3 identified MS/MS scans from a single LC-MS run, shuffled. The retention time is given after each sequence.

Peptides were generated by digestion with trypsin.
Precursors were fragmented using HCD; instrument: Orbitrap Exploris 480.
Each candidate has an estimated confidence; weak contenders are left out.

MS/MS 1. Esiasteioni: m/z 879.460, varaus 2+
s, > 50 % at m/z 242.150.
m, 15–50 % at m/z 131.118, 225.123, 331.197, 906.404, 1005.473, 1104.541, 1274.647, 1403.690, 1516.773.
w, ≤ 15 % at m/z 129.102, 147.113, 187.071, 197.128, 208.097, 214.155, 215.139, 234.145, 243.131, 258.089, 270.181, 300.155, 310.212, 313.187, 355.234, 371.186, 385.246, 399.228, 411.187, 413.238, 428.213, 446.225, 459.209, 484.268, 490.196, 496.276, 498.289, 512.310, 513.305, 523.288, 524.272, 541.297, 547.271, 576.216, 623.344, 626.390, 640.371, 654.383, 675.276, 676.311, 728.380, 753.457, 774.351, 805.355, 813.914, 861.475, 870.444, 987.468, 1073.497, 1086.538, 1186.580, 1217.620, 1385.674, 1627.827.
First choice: IQIEGLVVTEETDPSK (near certain)
What each peak is:
147.113 y1
234.145 y2
331.197 y3
446.225 y4
547.271 y5
676.311 y6
805.355 y7
906.404 y8
1005.473 y9
1104.541 y10
1217.620 y11
1274.647 y12
1403.690 y13
1516.773 y14
242.150 b2
355.234 b3
541.297 b5
654.383 b6
753.457 b7
129.102 y1-H2O
313.187 y3-H2O
428.213 y4-H2O
987.468 y9-H2O
1086.538 y10-H2O
1385.674 y13-H2O
813.914 y15-H2O++
225.123 b2-NH3
523.288 b5-H2O
524.272 b5-NH3
214.155 a2
513.305 a5
626.390 a6
187.071 int EG
270.181 int GLV
300.155 int IEG
413.238 int IEGL
459.209 int VTEE
RT (min): 58.4

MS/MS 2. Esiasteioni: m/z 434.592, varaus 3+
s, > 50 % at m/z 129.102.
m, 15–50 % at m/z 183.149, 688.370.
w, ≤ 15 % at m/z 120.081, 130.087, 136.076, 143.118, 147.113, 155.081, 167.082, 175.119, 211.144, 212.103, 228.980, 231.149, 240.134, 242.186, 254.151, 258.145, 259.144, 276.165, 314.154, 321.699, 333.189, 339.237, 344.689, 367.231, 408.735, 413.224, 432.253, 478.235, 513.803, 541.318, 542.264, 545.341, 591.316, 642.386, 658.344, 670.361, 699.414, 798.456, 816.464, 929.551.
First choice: FKPIKPLCVEK (near certain)
What each peak is:
147.113 y1
478.235 y4
591.316 y5
688.370 y6
344.689 y6++
816.464 y7
408.735 y7++
929.551 y8
129.102 y1-H2O
130.087 y1-NH3
258.145 y2-H2O
670.361 y6-H2O
798.456 y7-H2O
259.144 b2-NH3
314.154 int PLC
339.237 int KPI
413.224 int PLCV
542.264 int PLCVE
120.081 immonium F
RT (min): 33.2

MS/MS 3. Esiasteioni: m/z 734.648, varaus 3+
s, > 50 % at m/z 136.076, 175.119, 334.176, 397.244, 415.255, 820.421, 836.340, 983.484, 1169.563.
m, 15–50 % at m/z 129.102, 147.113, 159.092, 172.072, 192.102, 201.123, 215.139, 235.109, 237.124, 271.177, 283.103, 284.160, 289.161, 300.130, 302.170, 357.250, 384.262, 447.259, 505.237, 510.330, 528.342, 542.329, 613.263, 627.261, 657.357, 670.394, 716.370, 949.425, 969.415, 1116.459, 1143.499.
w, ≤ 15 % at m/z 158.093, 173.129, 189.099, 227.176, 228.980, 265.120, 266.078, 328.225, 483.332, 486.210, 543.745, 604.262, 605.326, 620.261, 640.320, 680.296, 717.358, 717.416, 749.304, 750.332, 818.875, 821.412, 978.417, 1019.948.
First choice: YTGDEHNELGHISEDSENR (near certain)
What each peak is:
175.119 y1
289.161 y2
505.237 y4
620.261 y5
749.304 y6
836.340 y7
949.425 y8
543.745 y9++
1143.499 y10
750.332 y13++
818.875 y14++
969.415 y17++
1019.948 y18++
680.296 y18+++
265.120 b2
1116.459 b10
627.261 b11++
158.093 y1-NH3
237.124 a2
136.076 immonium Y
RT (min): 43.1